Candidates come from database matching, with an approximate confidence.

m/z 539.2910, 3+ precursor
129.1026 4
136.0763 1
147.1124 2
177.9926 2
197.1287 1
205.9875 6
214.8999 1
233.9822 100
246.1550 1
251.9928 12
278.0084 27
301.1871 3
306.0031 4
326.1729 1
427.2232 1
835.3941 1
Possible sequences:
  KDSSKELESPLTPGK: tentative
Interpreted peaks:
y1-H2O: 129.1026
y3: 301.1871
y1: 147.1124

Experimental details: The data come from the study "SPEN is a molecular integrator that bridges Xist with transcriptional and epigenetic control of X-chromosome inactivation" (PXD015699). In terms of species, the sample is from Mus musculus. Conditions of this sample: material: nuclear extract; extract: GFP-trap immunoprecipitate. Cleaved with trypsin. For these measurements the instrument was Q Exactive HF-X and fragmentation was done by HCD.